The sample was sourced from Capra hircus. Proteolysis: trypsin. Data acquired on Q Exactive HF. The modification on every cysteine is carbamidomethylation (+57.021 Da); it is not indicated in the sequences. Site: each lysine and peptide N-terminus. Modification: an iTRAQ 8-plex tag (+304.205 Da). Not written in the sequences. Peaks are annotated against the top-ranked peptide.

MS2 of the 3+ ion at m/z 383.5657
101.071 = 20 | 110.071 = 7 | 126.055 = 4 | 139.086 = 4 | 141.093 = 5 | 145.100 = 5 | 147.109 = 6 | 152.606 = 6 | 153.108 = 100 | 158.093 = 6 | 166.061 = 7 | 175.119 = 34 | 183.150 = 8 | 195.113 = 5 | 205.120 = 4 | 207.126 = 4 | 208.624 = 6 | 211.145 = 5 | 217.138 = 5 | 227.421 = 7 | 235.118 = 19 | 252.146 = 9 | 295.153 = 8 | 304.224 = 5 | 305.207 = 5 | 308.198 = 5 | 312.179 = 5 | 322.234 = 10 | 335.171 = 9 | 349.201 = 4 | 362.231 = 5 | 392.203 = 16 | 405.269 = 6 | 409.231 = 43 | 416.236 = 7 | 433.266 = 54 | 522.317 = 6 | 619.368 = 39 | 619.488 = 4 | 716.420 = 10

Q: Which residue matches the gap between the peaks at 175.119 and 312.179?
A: The residue matching the gap of 137.060 is histidine (H), residue mass 137.059.

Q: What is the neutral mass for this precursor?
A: That works out to 1147.675 Da: (m/z − 1.00728) × 3.

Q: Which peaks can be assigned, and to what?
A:
| m/z | ion |
|---|---|
| 175.119 | y1 |
| 312.179 | y2 |
| 409.231 | y3 |
| 205.120 | y3 2+ |
| 522.317 | y4 |
| 619.368 | y5 |
| 207.126 | y5 3+ |
| 716.420 | y6 |
| 433.266 | b1 |
| 158.093 | y1-NH3 |
| 295.153 | y2-NH3 |
| 392.203 | y3-NH3 |
| 183.150 | int PL-CO |
| 195.113 | int PP |
| 211.145 | int PL |
| 235.118 | int PH |
| 308.198 | int PPL |
| 101.071 | immonium Q |
| 110.071 | immonium H |

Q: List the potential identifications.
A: QPPLPHR
Estimated confidence: 99%